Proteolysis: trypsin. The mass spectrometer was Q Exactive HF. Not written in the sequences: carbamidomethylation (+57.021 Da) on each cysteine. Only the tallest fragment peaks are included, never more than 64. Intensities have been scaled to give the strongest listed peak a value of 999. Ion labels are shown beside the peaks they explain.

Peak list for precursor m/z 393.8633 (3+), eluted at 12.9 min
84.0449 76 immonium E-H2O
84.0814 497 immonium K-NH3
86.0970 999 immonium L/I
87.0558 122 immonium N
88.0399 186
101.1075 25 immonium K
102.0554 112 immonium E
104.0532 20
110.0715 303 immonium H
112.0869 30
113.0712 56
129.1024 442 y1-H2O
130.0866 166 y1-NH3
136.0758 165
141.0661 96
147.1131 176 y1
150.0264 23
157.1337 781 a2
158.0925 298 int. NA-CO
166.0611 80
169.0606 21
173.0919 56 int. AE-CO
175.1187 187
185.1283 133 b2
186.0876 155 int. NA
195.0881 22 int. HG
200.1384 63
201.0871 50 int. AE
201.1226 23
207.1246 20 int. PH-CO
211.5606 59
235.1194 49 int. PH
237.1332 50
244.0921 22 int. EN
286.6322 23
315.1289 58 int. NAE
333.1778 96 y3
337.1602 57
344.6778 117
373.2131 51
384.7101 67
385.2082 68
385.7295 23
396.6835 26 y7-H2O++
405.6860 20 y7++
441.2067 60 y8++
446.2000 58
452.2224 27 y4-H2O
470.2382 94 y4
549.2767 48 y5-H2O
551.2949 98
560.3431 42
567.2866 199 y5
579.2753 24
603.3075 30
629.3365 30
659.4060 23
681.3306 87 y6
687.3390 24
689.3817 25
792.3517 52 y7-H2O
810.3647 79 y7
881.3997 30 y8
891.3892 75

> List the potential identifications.
AINAENPHGEK
Match confidence: 99%

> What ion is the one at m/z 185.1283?
Ion: b2. m/z: 185.1283. Corresponds to the first 2 residues (AI), charge 1+.